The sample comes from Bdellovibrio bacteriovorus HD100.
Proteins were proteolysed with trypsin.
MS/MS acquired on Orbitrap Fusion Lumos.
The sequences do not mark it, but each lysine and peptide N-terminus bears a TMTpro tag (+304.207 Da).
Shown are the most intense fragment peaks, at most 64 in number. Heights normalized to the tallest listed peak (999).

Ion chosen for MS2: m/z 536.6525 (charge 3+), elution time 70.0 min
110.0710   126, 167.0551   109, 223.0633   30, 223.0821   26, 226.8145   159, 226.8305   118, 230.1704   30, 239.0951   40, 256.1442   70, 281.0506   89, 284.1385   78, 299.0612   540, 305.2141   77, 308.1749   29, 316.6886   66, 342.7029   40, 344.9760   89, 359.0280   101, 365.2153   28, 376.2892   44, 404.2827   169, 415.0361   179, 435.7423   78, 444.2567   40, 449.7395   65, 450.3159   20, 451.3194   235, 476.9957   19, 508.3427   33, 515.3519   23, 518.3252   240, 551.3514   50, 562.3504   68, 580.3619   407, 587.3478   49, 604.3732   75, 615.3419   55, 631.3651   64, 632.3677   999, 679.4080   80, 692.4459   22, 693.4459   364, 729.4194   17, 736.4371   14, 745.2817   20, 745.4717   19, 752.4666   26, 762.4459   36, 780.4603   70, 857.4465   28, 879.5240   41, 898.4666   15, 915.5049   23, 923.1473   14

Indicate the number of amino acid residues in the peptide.
Length: 8 residues.

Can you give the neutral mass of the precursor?
From (m/z − 1.00728) × 3 we get 1606.936 Da.

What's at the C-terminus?
That is lysine (K).

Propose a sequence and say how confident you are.
VNNPWLEK
Estimated probability: 99%

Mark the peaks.
- PW-CO internal, 256.1442
- PW internal, 284.1385
- cleaved tag, 305.2141
- a1, 376.2892
- b1, 404.2827
- y1, 451.3194
- b2, 518.3252
- y2-H2O, 562.3504
- y2, 580.3619
- a3, 604.3732
- b3-NH3, 615.3419
- b3, 632.3677
- y3, 693.4459
- b4, 729.4194
- y4, 879.5240
- b5-NH3, 898.4666
- b5, 915.5049

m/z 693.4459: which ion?
The peak at m/z 693.4459 belongs to y3, i.e. the last 3 residues (LEK), charge 1+.